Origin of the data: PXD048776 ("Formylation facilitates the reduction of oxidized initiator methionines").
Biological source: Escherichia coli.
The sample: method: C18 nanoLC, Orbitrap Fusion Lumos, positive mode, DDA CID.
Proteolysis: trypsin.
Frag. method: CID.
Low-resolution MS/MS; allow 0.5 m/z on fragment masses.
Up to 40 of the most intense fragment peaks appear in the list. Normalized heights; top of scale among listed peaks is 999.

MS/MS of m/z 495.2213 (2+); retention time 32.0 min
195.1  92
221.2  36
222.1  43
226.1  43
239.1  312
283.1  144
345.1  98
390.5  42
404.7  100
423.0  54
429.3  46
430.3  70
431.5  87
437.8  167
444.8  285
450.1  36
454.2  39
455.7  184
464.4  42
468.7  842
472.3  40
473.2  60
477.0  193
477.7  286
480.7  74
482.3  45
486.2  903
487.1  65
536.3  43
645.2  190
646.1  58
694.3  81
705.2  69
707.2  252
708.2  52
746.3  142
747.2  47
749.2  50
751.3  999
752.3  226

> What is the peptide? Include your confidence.
DKTYHYY
Confidence in the match: 99%

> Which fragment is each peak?
  645.2 y4
  746.3 y5
  437.8 y6^2
  404.7 b6^2
  226.1 b2-18
  345.1 y2 or b3
  486.2 p-18^2
  646.1 y4 isotope
  747.2 y5 isotope